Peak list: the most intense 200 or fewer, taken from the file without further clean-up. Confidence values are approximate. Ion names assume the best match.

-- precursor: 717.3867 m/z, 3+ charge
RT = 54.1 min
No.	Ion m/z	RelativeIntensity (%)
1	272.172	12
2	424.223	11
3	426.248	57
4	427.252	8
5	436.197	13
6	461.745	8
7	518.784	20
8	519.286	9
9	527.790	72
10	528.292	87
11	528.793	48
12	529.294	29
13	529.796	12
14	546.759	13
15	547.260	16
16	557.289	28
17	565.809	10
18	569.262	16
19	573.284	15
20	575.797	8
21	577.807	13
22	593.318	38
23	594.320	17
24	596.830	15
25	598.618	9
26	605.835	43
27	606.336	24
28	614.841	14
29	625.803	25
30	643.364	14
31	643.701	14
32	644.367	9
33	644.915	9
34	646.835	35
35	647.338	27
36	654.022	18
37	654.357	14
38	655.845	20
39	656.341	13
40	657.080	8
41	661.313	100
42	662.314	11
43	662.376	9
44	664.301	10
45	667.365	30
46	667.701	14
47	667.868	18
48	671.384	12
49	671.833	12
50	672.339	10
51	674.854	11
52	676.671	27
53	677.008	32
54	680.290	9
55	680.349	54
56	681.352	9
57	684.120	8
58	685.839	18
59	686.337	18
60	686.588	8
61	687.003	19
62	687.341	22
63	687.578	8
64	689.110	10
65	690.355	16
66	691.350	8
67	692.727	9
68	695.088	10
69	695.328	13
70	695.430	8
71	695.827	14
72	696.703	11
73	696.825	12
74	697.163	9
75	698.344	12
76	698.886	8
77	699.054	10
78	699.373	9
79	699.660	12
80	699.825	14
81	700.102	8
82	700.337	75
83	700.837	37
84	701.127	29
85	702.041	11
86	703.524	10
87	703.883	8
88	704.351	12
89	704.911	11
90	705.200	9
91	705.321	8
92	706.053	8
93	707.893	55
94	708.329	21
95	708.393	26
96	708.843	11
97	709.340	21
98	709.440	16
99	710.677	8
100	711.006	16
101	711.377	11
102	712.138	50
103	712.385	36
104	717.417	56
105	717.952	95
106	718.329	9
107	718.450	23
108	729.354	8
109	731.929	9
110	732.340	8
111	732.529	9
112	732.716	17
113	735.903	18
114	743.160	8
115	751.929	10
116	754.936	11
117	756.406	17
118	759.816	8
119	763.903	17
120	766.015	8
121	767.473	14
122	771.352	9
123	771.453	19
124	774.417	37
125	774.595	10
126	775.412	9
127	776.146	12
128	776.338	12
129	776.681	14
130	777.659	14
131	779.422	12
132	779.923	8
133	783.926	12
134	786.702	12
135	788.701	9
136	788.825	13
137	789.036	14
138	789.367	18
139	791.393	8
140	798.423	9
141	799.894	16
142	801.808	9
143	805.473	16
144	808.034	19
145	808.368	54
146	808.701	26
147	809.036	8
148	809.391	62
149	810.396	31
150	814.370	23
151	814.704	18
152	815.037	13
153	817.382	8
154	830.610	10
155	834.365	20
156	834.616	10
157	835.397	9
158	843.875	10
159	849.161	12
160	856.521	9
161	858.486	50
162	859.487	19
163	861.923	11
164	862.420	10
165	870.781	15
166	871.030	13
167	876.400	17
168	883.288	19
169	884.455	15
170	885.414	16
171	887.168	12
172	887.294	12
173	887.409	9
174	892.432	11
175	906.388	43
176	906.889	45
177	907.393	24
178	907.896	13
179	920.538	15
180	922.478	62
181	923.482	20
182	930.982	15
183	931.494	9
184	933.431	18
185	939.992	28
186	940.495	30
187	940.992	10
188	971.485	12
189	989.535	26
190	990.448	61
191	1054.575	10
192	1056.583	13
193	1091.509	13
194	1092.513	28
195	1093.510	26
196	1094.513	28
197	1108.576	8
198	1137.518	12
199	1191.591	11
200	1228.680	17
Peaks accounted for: b_2 (272.172); y_8^2 (461.745); y_5 (593.318); y_5 isotope (594.320); b_12-H2O^2 (605.835); b_12-H2O^2 isotope (606.336); b_12^2 (614.841); y_12^2 (646.835); y_12^2 isotope (647.338); b_13-H2O^2 (662.376); b_13^2 (671.384); y_6 (680.349); y_6 isotope (681.352); y_13^2 (690.355); precursor-H2O^3 (711.377); b_14^2 (735.903); b_7 (771.453); b_15^2 (779.422); b_15^2 isotope (779.923); y_7 (809.391); y_7 isotope (810.396); b_8 (858.486); b_8 isotope (859.487); y_8 (922.478); y_8 isotope (923.482); b_18-H2O^2 (930.982); b_18^2 (939.992); b_18^2 isotope (940.495); b_18^2 2nd isotope (940.992); y_10 (1108.576); b_12 (1228.680)
Best match: SR(+28.03)LPFAASPSSVIESPSHPR (prob. 35%); else something unlisted (prob. 65%)

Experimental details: Sample species: Mus musculus. Sample details: strain: mouse embryonic stem cells; material: nuclear extract; treatment: DSSO cross-linking; extract: anti-ARID1A immunoprecipitation, high-pH reversed-phase fractionated. enzyme=trypsin. For these measurements the instrument was Orbitrap Fusion Lumos and fragmentation was done by CID.